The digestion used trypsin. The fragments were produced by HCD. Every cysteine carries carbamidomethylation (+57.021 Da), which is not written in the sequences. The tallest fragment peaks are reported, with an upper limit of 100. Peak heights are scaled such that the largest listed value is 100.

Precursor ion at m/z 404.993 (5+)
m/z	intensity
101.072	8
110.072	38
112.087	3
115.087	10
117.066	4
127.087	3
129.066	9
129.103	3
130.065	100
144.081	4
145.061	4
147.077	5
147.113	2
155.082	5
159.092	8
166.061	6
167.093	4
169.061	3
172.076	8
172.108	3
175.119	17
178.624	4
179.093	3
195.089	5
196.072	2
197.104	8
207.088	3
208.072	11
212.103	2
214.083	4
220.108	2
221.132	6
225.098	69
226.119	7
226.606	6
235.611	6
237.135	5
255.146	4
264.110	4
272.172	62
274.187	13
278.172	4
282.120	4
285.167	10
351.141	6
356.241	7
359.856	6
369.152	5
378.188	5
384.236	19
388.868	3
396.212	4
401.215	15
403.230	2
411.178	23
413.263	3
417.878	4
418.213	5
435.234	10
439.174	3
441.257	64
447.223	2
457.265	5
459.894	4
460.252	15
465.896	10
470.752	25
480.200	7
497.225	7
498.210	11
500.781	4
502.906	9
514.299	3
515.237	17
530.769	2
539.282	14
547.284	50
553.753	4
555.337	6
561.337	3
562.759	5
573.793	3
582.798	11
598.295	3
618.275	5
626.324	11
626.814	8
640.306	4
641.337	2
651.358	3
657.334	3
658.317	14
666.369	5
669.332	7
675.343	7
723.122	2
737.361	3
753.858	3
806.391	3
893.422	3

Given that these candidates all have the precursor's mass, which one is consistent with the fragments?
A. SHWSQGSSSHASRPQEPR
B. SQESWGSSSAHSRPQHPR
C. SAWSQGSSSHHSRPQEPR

(A)
b and y ions matched to peaks: 15 for A, 2 for B and 5 for C.

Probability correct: 99%
Peak annotations:
m/z 101.07: imm(Q)
m/z 110.07: imm(H)
m/z 112.09: imm(R-NH3)
m/z 159.09: imm(W)
m/z 175.12: y1
m/z 197.10: a2
m/z 207.09: b2-H2O
m/z 225.10: b2
m/z 255.15: y2-NH3
m/z 272.17: y2
m/z 359.86: y9+++
m/z 388.87: y10+++
m/z 401.22: y3
m/z 411.18: b3
m/z 417.88: y11+++
m/z 418.21: y11+++ isotope
m/z 435.23: y7++
m/z 465.90: y13+++
m/z 470.75: y8++
m/z 480.20: b4-H2O
m/z 498.21: b4
m/z 530.77: y9-NH3++
m/z 539.28: y9++
m/z 573.79: y10-H2O++
m/z 582.80: y10++
m/z 626.32: y5
m/z 753.86: y14-NH3++